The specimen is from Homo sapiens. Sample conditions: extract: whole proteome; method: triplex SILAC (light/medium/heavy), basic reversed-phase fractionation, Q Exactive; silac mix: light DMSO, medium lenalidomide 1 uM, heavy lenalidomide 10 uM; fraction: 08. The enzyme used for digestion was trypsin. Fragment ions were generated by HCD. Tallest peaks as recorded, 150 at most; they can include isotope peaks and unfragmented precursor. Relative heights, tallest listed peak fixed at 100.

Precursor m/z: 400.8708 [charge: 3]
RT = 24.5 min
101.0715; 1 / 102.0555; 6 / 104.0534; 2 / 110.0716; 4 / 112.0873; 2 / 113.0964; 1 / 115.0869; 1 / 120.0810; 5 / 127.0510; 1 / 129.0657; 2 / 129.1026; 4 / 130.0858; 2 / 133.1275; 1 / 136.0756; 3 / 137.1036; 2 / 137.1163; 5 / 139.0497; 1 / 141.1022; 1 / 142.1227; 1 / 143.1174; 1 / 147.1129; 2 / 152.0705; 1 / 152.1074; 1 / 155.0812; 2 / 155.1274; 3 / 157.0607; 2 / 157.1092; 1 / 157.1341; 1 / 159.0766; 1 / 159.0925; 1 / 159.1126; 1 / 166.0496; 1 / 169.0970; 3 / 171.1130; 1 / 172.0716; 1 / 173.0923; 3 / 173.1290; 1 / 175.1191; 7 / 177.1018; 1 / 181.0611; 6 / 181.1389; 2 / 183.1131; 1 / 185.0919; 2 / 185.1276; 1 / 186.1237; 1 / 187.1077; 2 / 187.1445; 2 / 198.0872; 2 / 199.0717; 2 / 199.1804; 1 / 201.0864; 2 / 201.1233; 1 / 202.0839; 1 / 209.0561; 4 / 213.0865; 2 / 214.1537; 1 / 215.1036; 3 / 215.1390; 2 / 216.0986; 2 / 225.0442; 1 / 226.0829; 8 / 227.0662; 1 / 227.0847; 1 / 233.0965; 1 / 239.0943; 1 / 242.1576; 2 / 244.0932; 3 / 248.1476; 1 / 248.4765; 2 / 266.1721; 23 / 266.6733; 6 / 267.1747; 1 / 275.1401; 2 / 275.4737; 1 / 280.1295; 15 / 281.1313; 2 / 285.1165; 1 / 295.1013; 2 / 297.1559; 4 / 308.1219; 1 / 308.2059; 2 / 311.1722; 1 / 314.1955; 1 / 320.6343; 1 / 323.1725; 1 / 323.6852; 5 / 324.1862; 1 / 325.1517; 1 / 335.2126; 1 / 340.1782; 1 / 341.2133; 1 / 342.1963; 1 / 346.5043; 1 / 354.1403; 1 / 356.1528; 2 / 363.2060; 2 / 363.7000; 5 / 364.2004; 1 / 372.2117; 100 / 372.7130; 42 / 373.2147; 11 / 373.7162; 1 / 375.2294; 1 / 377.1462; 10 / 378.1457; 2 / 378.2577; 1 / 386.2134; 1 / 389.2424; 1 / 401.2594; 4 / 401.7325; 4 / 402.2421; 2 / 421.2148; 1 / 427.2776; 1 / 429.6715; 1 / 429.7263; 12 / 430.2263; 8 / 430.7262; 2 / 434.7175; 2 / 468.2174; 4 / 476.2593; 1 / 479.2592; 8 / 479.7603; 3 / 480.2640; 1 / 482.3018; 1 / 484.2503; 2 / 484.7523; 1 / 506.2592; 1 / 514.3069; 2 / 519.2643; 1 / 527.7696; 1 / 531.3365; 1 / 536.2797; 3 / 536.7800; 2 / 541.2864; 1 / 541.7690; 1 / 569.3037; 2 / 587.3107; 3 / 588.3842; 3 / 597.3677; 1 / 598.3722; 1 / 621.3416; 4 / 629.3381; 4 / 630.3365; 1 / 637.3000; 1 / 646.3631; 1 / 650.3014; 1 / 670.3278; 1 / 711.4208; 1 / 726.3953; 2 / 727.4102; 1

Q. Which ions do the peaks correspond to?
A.
m/z 372.21: y(6)^2
m/z 372.71: y(6)^2+i
m/z 266.17: y(4)^2
m/z 429.73: y(7)^2
m/z 373.21: y(6)^2+2i
m/z 479.26: y(8)^2
m/z 226.08: b(2)-H2O
m/z 430.23: y(7)^2+i
m/z 175.12: y(1)
m/z 102.06: a(1)
m/z 266.67: y(4)^2+i
m/z 363.70: y(6)-NH3^2
m/z 323.69: y(5)^2
m/z 629.34: y(5)-NH3
m/z 479.76: y(8)^2+i
m/z 536.28: y(9)^2
m/z 215.10: int. VD
m/z 244.09: b(2)
m/z 187.11: int. VD-CO
m/z 112.09: imm. R-NH3
m/z 213.09: int. DP
m/z 430.73: y(7)^2+2i
m/z 726.40: y(6)-NH3
m/z 569.30: int. PDSLR
m/z 363.21: y(6)-H2O^2
m/z 216.10: a(2)
m/z 514.31: y(4)-NH3
m/z 536.78: y(9)^2+i
m/z 185.09: int. DP-CO
m/z 531.34: y(4)
m/z 325.15: b(3)-H2O
m/z 201.12: int. SL
m/z 227.08: b(2)-H2O+i
m/z 324.19: y(5)^2+i
m/z 364.20: y(6)-NH3^2+i
m/z 373.72: y(6)^2+3i
m/z 480.26: y(8)^2+2i
m/z 527.77: y(9)-NH3^2
m/z 173.13: int. SL-CO
m/z 267.17: y(4)^2+2i
m/z 646.36: y(5)
m/z 427.28: y(3)-NH3
m/z 630.34: y(5)-NH3+i
m/z 183.11: int. SL-H2O
m/z 421.21: y(7)-NH3^2
m/z 227.07: b(2)-NH3
m/z 314.20: y(2)-NH3
m/z 157.11: y(1)-H2O

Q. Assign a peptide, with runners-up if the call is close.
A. ENVDPDSLRR (confidence 0.99)

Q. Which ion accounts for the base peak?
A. The peak at m/z 372.2117 belongs to y(6)^2, i.e. the last 6 residues (PDSLRR), charge 2+.